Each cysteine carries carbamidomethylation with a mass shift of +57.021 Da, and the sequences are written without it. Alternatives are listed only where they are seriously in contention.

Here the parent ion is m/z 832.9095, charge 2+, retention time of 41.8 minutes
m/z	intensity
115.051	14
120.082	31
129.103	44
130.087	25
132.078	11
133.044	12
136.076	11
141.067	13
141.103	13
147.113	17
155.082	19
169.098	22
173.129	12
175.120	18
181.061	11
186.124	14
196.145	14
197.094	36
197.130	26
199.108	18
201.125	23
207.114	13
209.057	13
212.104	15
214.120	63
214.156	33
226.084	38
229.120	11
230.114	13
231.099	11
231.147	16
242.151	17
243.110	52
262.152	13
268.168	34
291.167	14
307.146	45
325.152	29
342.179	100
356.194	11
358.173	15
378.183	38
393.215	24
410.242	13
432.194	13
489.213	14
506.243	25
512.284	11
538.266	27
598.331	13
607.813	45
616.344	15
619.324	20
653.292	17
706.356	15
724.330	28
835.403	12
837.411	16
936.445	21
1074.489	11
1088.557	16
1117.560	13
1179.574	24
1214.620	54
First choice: KENMEELLNLCSGK [0.60]
Neutral mass: 1663.804 Da
Annotation: 129.10 = y1-H2O, 130.09 = y1-NH3, 133.04 = immonium C(cam), 147.11 = y1, 186.12 = y2-H2O, 291.17 = y3, 607.81 = b10²⁺, 1214.62 = b10

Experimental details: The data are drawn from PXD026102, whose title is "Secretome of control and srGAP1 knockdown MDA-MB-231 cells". The sample was taken from Homo sapiens. Sample details: strain: MDA-MB-231; material: conditioned medium (secretome); health: breast cancer; time: 48 h conditioning. Proteolysis was carried out with trypsin. The mass spectrometer was Q Exactive HF.